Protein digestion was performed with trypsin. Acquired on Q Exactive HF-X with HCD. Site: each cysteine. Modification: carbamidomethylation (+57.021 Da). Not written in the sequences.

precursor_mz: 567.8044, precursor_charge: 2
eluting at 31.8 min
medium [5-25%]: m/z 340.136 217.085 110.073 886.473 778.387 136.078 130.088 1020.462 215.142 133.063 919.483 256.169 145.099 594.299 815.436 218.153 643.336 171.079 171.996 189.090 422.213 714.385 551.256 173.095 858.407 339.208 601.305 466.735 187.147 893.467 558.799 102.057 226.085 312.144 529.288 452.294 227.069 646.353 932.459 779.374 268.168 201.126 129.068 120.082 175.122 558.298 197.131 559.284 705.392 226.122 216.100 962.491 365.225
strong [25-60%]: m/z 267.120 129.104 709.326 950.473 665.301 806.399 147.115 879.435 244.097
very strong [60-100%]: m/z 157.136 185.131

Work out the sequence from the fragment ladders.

The precursor is at m/z 567.8044, its charge is 2+, and its neutral mass is 1133.594 Da.

y series, C-terminal residue first, counted from water plus a proton (19.018):
y1 147.115: +128.097 = K
y3 422.213: +275.098 = a gap that fits M(+15.99) + Q (order open)
y4 551.256: +129.043 = E
y5 665.301: +114.045 = N
y6 778.387: +113.086 = L/I
y7 879.435: +101.048 = T
y8 950.473: +71.038 = A
Delta (MH+ - last y): 184.13 = a gap that fits A + L/I (order open)

From the N-terminus, the b series, with one proton (1.007) as its origin:
b2 185.131: +184.124 = a gap that fits A + L/I (order open)
b3 256.169: +71.038 = A

Combined: <gap 184.124>ATLNE<gap 275.098>K. These steps give only the mass of each gap. Any L could be I.

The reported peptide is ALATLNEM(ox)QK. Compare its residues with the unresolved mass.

184.124 Da is AL, whose residues add up to 184.121.
275.098 Da is M(ox)Q, whose residues add up to 275.094.
Whole peptide: calculated 1133.575 Da, measured 1133.594.

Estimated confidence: 99%
Marked peaks:
imm E 102.06
y1-H2O+ 129.10
y1-NH3+ 130.09
y1+ 147.12
a2+ 157.14
b2+ 185.13
b3+ 256.17
b4-H2O+ 339.21
y3+ 422.21
b5-H2O+ 452.29
y8-H2O++ 466.74
y4+ 551.26
prec-H2O++ 558.80
prec-NH3++ 559.28
y5-CH4SO+ 601.31
y5+ 665.30
y6-CH4SO+ 714.39
y6+ 778.39
y7-CH4SO+ 815.44
y7+ 879.44
y8-CH4SO+ 886.47
y8-H2O+ 932.46
y8+ 950.47